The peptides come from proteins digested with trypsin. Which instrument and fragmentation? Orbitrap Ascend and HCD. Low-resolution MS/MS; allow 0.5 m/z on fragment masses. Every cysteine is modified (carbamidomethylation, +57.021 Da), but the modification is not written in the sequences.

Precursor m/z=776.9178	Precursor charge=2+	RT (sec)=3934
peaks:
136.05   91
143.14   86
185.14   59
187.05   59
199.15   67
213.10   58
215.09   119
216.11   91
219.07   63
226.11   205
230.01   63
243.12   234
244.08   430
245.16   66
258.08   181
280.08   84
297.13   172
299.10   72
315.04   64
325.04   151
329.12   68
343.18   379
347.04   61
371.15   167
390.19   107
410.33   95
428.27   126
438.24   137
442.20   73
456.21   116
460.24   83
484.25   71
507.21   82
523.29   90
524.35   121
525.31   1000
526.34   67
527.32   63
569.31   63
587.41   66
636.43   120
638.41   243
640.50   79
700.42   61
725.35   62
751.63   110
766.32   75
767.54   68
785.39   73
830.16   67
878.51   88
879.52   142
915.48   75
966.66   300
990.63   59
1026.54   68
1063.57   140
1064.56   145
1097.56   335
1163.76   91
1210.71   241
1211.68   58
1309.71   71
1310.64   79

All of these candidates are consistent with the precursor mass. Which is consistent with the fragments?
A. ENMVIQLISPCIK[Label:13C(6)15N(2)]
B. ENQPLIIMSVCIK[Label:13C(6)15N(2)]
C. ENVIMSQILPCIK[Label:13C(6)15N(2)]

C - ENVIMSQILPCIK[Label:13C(6)15N(2)]. Count the b and y ions that match: 8 for A, 5 for B and 15 for C.

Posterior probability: 0.98
Peak assignments: [(525.31, "y4"), (244.08, "b2"), (343.18, "b3"), (1097.56, "y9"), (966.66, "y8"), (638.41, "y5"), (1210.71, "y10"), (226.11, "b2-H2O"), (325.04, "b3-H2O"), (879.52, "y7"), (438.24, "b4-H2O"), (428.27, "y3"), (456.21, "b4"), (751.63, "y6"), (410.33, "y3-H2O"), (507.21, "y4-H2O"), (915.48, "b8"), (785.39, "b7-NH3"), (1309.71, "y11"), (526.34, "y4 M+1"), (587.41, "b5"), (315.04, "a3"), (569.31, "b5-H2O"), (1211.68, "y10 M+1")]